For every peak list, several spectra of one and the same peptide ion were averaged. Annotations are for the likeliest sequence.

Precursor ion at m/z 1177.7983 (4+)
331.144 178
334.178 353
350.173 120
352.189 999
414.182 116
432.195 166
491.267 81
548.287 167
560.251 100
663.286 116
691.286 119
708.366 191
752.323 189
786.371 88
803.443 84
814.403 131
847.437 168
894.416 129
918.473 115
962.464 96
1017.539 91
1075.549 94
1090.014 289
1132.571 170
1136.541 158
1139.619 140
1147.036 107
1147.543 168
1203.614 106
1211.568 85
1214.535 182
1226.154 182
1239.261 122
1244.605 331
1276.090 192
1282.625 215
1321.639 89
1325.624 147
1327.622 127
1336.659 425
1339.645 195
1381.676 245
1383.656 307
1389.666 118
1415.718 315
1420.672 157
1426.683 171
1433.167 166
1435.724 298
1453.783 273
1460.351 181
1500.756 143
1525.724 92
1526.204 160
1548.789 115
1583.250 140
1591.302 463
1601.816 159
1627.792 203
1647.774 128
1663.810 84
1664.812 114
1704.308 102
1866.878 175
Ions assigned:
| m/z | ion |
|---|---|
| 331.144 | b3 |
| 414.182 | b4-H2O |
| 432.195 | b4 |
| 548.287 | y4 |
| 560.251 | b5 |
| 691.286 | b6 |
| 708.366 | y12^2 |
| 814.403 | y14^2 |
| 847.437 | y7 |
| 894.416 | y15^2 |
| 962.464 | y8 |
| 1075.549 | y9 |
| 1090.014 | y18^2 |
| 1136.541 | y28^3 |
| 1147.543 | y19^2 |
| 1211.568 | y20^2 |
| 1276.090 | y21^2 |
| 1282.625 | y32^3 |
| 1325.624 | y22^2 |
| 1383.656 | y35^3 |
| 1389.666 | y23^2 |
| 1415.718 | y12 |
| 1433.167 | y24^2 |
| 1525.724 | b14-NH3 |
| 1526.204 | y25^2 |
| 1627.792 | y14 |
| 1647.774 | y27^2 |
| 1704.308 | y28^2 |
| 1866.878 | y31^2 |
Leading candidate: GC[Carbamidomethyl]LTQMGDIPLDIKDWSQVEQN[Deamidated]PFFC[Carbamidomethyl]PDPDKIDALDELMR, high
Molecular formula: C205H315N51O68S4 | Backbone bonds with an ion: 23 of 39 | Source protein: Chorismate synthase (aroC, P12008) | Residues: 155-194 | Protein's organism: Escherichia coli

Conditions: The sample under study is from Escherichia coli. Fragmentation used: HCD.